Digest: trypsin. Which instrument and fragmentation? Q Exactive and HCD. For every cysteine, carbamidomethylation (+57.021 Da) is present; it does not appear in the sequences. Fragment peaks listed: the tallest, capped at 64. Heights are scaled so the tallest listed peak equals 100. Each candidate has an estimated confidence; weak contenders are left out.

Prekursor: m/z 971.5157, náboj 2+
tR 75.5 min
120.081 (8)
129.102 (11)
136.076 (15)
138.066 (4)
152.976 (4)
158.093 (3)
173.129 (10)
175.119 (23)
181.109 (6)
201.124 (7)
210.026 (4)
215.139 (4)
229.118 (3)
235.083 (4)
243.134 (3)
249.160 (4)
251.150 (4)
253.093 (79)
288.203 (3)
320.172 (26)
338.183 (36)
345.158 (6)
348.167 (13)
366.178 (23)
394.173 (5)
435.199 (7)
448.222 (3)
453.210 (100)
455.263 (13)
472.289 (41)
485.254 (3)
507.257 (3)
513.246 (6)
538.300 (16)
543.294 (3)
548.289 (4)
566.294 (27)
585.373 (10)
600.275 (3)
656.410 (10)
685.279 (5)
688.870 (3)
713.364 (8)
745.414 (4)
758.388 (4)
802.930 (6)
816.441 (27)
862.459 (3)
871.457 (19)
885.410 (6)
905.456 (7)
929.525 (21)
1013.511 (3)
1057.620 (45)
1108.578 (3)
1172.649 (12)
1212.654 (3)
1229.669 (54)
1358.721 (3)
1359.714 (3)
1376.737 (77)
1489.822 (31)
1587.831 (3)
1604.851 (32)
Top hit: SLHDIFGDKICALPSLR - 0.99
PTMs: only the fixed ones
Calculated monoisotopic mass: 1941.0142 Da
Matched intensity: 89%
Neutral mass: 1941.017 Da
Fragment matches:
120.081 (8) [F immonium]
129.102 (11) [?]
136.076 (15) [?]
138.066 (4) [?]
152.976 (4) [?]
158.093 (3) [y1-NH3]
173.129 (10) [a2]
175.119 (23) [y1]
181.109 (6) [?]
201.124 (7) [b2]
210.026 (4) [?]
215.139 (4) [?]
229.118 (3) [internal DI]
235.083 (4) [?]
243.134 (3) [?]
249.160 (4) [?]
251.150 (4) [internal LH]
253.093 (79) [internal HD]
288.203 (3) [y2]
320.172 (26) [b3-H2O]
338.183 (36) [b3]
345.158 (6) [internal ICA]
348.167 (13) [?]
366.178 (23) [internal LHD]
394.173 (5) [?]
435.199 (7) [b4-H2O]
448.222 (3) [internal FGDK]
453.210 (100) [b4]
455.263 (13) [y4-NH3]
472.289 (41) [y4]
485.254 (3) [?]
507.257 (3) [b9^2]
513.246 (6) [internal HDIF]
538.300 (16) [a5]
543.294 (3) [?]
548.289 (4) [b5-H2O]
566.294 (27) [b5]
585.373 (10) [y5]
600.275 (3) [?]
656.410 (10) [y6]
685.279 (5) [?]
688.870 (3) [y12^2]
713.364 (8) [b6]
745.414 (4) [y13^2]
758.388 (4) [?]
802.930 (6) [y14^2]
816.441 (27) [y7]
862.459 (3) [y15-H2O^2]
871.457 (19) [y15^2]
885.410 (6) [b8]
905.456 (7) [?]
929.525 (21) [y8]
1013.511 (3) [b9]
1057.620 (45) [y9]
1108.578 (3) [b10-H2O]
1172.649 (12) [y10]
1212.654 (3) [?]
1229.669 (54) [y11]
1358.721 (3) [y12-H2O]
1359.714 (3) [y12-NH3]
1376.737 (77) [y12]
1489.822 (31) [y13]
1587.831 (3) [y14-NH3]
1604.851 (32) [y14]